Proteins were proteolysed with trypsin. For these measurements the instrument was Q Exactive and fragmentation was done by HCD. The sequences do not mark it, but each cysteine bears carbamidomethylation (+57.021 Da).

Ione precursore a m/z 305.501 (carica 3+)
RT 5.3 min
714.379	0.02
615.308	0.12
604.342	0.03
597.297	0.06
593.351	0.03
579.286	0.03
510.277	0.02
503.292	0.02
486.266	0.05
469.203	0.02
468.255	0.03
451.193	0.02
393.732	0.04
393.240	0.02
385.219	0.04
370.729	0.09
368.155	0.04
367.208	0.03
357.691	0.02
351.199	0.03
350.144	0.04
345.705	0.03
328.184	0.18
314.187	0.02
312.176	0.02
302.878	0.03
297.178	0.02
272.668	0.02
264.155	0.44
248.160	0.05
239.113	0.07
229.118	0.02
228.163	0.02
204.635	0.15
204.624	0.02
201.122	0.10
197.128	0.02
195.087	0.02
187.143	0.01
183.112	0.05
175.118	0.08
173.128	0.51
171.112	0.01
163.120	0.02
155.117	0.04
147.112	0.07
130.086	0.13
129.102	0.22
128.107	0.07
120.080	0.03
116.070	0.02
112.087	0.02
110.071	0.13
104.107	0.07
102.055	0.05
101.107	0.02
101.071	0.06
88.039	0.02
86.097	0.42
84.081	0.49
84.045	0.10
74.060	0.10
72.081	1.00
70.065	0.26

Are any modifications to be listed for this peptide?
No, there is none to report.

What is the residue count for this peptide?
Residues: 8.

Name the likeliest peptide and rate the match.
VTVETHTK (prob. 99%)

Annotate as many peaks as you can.
| m/z | ion |
|---|---|
| 72.08 | imm V |
| 74.06 | y1²⁺ |
| 84.05 | imm E-H2O |
| 84.08 | imm K-NH3 |
| 101.11 | imm K |
| 102.06 | imm E |
| 110.07 | imm H |
| 116.07 | y2-NH3²⁺ |
| 129.10 | y1-H2O |
| 130.09 | y1-NH3 |
| 147.11 | y1 |
| 173.13 | a2 |
| 183.11 | b2-H2O |
| 201.12 | b2 |
| 229.12 | int VE |
| 239.11 | int TH |
| 248.16 | y2 |
| 350.14 | int ETH-H2O |
| 357.69 | y6²⁺ |
| 367.21 | y3-H2O |
| 368.16 | int ETH |
| 385.22 | y3 |
| 468.26 | y4-H2O |
| 469.20 | int ETHT |
| 486.27 | y4 |
| 597.30 | y5-H2O |
| 615.31 | y5 |
| 714.38 | y6 |

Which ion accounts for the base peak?
m/z 72.081 is imm V: the immonium ion of valine.

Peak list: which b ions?
b2.